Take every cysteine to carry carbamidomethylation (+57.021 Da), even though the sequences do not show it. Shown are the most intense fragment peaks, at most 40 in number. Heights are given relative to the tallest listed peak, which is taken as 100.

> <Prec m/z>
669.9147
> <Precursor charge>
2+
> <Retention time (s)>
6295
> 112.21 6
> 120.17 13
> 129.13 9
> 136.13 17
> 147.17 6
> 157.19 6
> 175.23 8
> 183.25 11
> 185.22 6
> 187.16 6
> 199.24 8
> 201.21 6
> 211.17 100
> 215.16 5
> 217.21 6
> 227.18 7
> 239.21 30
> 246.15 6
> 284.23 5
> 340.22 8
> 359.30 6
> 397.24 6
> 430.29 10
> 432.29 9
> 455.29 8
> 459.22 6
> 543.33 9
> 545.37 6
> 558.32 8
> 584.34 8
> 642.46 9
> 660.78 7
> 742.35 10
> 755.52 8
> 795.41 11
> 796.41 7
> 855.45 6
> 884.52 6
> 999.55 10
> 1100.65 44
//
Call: (+26.02)-LVTDELVIALVK (85%)
Backbone bonds with an ion: 10 of 11 | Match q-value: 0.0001 | Neutral mass: 1337.815 Da | Residues whose order the peaks leave open: L1-V2
Interpreted peaks: y1 (147.17), y2 (246.15), y3 (359.30), y4 (430.29), y5 (543.33), y6 (642.46), y7 (755.52), y8 (884.52), y9 (999.55), y10 (1100.65), b2 (239.21), b3 (340.22), b4 (455.29), b5 (584.34), b7 (796.41), y1-18 (129.13), a1 (112.21), a2 (211.17)

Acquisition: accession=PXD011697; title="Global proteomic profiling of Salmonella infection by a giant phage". This one is from Salmonella phage SPN3US. Experimental condition: material: cells; medium: M9CA medium with glucose. Enzymatic digestion was performed using trypsin. Which instrument? Orbitrap Fusion Lumos. Fragment m/z values are accurate only to about 0.5.